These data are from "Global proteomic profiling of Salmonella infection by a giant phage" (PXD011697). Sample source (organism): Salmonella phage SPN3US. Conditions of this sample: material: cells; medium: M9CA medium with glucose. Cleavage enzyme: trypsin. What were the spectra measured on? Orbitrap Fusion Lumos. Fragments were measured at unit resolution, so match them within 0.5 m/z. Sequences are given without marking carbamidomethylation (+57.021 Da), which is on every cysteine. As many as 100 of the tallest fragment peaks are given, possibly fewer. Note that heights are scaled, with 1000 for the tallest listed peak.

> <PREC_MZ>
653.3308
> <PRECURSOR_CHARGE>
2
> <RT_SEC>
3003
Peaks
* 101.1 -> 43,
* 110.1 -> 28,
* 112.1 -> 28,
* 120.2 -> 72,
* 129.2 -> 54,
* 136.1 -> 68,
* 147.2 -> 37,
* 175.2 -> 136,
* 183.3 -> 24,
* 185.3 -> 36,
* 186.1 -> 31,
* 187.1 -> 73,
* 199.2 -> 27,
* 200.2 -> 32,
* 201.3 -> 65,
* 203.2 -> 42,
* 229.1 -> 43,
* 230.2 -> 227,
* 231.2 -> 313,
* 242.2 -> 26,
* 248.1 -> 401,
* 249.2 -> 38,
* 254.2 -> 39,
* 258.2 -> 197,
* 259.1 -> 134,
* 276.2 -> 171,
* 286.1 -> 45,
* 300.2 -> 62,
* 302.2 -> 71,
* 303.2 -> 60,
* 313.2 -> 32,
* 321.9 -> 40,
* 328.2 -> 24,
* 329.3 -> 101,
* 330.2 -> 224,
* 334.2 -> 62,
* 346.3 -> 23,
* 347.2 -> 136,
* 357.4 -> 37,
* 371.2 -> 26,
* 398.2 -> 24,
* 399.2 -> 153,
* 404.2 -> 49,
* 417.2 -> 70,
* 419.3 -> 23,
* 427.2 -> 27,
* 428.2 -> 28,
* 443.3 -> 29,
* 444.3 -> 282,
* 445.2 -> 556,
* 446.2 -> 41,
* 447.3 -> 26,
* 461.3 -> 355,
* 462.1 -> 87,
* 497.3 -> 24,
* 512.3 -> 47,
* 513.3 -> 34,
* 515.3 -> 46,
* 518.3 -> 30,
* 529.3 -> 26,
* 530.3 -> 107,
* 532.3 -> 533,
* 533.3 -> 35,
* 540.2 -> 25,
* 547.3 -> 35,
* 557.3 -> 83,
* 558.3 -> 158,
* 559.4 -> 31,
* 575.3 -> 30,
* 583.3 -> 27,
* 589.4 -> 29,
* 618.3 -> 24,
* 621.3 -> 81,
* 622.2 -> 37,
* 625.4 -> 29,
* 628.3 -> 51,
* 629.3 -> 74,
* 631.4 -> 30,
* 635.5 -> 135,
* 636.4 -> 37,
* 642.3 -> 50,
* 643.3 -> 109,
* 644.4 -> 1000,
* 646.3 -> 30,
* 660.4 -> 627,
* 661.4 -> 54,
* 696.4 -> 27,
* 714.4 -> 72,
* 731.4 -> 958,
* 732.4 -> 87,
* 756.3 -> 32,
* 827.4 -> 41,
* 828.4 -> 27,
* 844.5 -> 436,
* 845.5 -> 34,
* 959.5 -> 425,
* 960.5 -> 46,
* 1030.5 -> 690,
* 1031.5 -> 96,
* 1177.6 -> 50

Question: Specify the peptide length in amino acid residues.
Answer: Number of residues: 12.

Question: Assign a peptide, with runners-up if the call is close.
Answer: QFADLAQAGTQR - 99%

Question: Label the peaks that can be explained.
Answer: 101.1 = a1; 120.2 = immonium F; 175.2 = y1; 248.1 = a2; 258.2 = b2-18; 276.2 = b2; 286.1 = y2-17; 303.2 = y2; 329.3 = b3-18; 330.2 = b3-17; 347.2 = b3; 404.2 = y3; 443.3 = y4-18; 444.3 = y4-17 or b4-18; 445.2 = b4-17; 446.2 = b4-17+i; 461.3 = y4; 515.3 = y5-17; 532.3 = y5; 533.3 = y5+i; 547.3 = a5; 557.3 = b5-18; 558.3 = b5-17; 559.4 = b5-17+i; 575.3 = b5; 589.4 = y11^2; 628.3 = b6-18; 629.3 = b6-17; 642.3 = y6-18; 643.3 = y6-17; 644.4 = parent-18^2; 646.3 = b6; 660.4 = y6; 661.4 = y6+i; 714.4 = y7-17; 731.4 = y7; 732.4 = y7+i; 756.3 = b7-18; 844.5 = y8; 959.5 = y9; 960.5 = y9+i; 1030.5 = y10; 1031.5 = y10+i; 1177.6 = y11

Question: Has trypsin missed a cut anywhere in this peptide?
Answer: Missed sites: 0.

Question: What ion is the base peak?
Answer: m/z 644.4: parent-18^2, the whole peptide after loss of water.